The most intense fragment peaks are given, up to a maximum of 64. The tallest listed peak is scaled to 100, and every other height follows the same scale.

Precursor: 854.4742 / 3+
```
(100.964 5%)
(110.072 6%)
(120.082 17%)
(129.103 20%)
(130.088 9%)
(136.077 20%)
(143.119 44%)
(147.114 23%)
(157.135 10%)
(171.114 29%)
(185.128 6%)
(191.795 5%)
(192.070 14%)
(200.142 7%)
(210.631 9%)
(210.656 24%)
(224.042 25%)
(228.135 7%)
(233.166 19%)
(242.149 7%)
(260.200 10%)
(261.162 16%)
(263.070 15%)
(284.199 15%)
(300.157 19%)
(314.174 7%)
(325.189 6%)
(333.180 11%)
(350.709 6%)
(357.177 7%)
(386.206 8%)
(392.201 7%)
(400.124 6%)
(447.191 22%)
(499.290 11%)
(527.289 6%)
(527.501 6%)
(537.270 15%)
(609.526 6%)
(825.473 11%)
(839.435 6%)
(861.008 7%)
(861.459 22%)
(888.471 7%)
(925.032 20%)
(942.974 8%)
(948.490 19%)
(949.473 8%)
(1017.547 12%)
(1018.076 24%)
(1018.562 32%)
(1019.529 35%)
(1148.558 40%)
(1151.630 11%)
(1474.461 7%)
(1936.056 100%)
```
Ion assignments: y1 at 147.114, y2 at 260.200, y15++ at 825.473, y16++ at 861.008, y18++ at 925.032, y19 at 1936.056, y20++ at 1018.076, b2 at 171.114, b3 at 242.149, b4 at 357.177, b6 at 527.289, b24++ at 1151.630, y1-H2O at 129.103, y1-NH3 at 130.088, a2 at 143.119, a6 at 499.290, int. LAD at 300.157, imm(H) at 110.072
Peptide matches: {"GLADGLVSGAAHSTADTVRPALQIIK": "90%"}
PTMs: none; Chemical formula: C111H189N33O36; Protein: Phosphate acetyltransferase (pta, P39646); Residues: 116-141; Protein's organism: Bacillus subtilis; Precursor neutral mass: 2560.401 Da; Order not fixed by the main ion series: G1-L2, G5-L6, G9-A10, H12-I24

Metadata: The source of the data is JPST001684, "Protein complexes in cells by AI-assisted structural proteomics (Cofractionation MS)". The biological material was derived from Bacillus subtilis subsp. subtilis str. 168. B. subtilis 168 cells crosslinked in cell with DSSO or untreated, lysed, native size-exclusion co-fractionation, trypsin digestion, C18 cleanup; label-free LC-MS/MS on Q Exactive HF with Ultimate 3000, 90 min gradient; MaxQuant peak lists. Recorded for this sample: strain: 168. Digestion of the proteins employed trypsin.